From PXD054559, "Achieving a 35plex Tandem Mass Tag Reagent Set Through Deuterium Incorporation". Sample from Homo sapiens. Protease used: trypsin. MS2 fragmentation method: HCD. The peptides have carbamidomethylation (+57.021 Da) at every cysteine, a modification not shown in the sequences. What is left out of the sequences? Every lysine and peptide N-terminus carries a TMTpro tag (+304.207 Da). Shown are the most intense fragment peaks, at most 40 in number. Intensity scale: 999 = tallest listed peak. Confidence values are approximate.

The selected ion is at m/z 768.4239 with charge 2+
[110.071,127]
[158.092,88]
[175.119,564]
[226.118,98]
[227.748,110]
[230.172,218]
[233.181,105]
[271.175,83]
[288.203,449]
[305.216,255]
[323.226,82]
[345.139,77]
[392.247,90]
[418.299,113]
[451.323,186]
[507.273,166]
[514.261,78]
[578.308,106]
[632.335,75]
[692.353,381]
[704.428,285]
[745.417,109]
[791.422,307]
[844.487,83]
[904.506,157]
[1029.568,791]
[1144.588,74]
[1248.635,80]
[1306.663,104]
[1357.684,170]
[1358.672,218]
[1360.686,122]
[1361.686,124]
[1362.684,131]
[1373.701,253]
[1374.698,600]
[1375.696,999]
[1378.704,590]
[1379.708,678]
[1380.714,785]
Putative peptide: SDANVLTNELR
Est. probability: 0.99
Mods: only the fixed ones
Chemical formula: C58[13C]7H111N17[15N]2O23
Precursor error: +3.7 ppm
Share of listed intensity explained: 40%
Bond coverage: 8 of 10
Source protein: Proteasome subunit alpha type-4 (PSMA4, P25789)
Taxon: Homo sapiens
Observed mass: 1534.833 Da
Peptide ends: one end was not made by the enzyme
Order taken from the database: T7-E9
Marked peaks:
  158.09 y1-NH3
  175.12 y1
  271.18 y2-NH3
  288.20 y2
  305.22 intact tag
  345.14 internal TNE
  392.25 b1
  507.27 b2
  514.26 y4-NH3
  578.31 b3
  632.34 y5
  692.35 b4
  745.42 y6
  791.42 b5
  844.49 y7
  904.51 b6
  1029.57 y9
  1144.59 y10
  1248.64 b9